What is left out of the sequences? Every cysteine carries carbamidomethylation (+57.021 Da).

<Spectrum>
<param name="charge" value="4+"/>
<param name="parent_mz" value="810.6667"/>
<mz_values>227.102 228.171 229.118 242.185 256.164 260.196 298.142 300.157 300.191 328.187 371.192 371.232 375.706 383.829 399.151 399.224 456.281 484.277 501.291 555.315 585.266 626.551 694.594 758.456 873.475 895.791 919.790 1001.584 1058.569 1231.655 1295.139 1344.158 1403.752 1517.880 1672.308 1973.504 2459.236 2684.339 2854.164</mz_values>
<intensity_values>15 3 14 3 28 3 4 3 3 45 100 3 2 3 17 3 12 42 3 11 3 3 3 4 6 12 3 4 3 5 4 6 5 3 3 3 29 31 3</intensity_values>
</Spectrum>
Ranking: {"[+43.0058]-LVDIAPEGDYDIEHIIATTEKDGNKAQLK": 0.40, "none of these": 0.60}
Fragment matches:
internal PE	227.102
a2	228.171
internal DI	229.118
y2-H2O	242.185
b2	256.164
y2	260.196
internal APE	298.142
internal DIA	300.157
internal VDI	328.187
b3	371.192
y3-NH3	371.232
internal PEGD	399.151
internal VDIA	399.224
a4	456.281
b4	484.277
y9++	501.291
b5	555.315
y7	758.456
y8	873.475
y24+++	895.791
y9	1001.584
y11	1231.655
y13	1403.752
y22	2459.236

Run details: Organism of origin: Nitrososphaera viennensis EN76. Recorded for this sample: strain: EN76; material: cells; treatment: copper limitation (TETA chelator); time: 13 days; extract: TRIzol protein extract. Protein cleavage by trypsin. Source instrument: Q Exactive Plus. The peak lists were processed by MaxQuant, which moves fragments of known charge to their 1+ m/z.